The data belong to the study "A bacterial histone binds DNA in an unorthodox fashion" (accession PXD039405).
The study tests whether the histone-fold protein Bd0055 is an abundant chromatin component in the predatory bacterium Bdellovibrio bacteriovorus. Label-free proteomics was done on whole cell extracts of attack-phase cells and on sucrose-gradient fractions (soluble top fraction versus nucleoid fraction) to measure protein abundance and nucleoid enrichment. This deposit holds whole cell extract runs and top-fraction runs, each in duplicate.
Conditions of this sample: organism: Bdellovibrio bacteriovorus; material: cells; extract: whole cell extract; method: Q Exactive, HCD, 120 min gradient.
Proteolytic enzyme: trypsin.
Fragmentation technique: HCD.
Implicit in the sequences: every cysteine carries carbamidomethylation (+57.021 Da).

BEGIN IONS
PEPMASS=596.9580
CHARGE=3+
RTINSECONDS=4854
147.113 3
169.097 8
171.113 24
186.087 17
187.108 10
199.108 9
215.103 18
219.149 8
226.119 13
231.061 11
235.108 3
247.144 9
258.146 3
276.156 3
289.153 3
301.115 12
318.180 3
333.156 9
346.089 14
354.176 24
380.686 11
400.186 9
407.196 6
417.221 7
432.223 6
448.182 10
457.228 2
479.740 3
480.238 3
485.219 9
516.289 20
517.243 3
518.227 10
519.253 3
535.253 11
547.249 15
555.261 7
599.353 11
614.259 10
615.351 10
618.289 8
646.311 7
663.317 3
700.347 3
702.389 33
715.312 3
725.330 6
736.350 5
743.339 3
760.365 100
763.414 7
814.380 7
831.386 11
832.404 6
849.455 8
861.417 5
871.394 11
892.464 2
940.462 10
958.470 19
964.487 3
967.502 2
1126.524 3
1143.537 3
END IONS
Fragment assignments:
- 147.113: y1
- 276.156: y2
- 407.196: y3
- 535.253: y4
- 663.317: y5
- 760.365: y6
- 380.686: y6^2+
- 861.417: y7
- 958.470: y8
- 479.740: y8^2+
- 1143.537: y10
- 215.103: b2
- 400.186: b4
- 547.249: b5
- 646.311: b6
- 831.386: b8
- 258.146: y2-H2O
- 517.243: y4-H2O
- 518.227: y4-NH3
- 743.339: y6-NH3
- 940.462: y8-H2O
- 1126.524: y10-NH3
- 814.380: b8-NH3
- 187.108: a2
- 519.253: a5
- 171.113: VA internal
- 186.087: GQ internal
- 199.108: PT internal
- 219.149: FV-CO internal
- 226.119: PQ internal
- 247.144: FV internal
- 301.115: DGQ internal
- 318.180: FVA internal
- 333.156: GQF internal
- 354.176: PQQ internal
- 432.223: GQFV internal
- 448.182: DGQF internal
- 485.219: PQQM internal
- 614.259: PQQME internal
- 480.238: y8^2+ iso1
Possible sequences:
1. VDGQFVANPTPQQMEK (99%)
Formula: C77H121N21O26S; Precursor mass error: +0.5 ppm; Cleavages seen: 12 of 15; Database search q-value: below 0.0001; Source protein: Polyribonucleotide nucleotidyltransferase (pnp, Q6MMS2); Location: 154-169; Observed mass: 1787.852 Da; Residues the ladder does not order: V1-D2, G3-Q4, A7-N8
Probably mixed in: DDDFSVVQNR/2 at m/z 597.77, with b2 231.061, b3 346.089, y3 417.221, y4 516.289, y6 702.389, y7 849.455, y8 964.487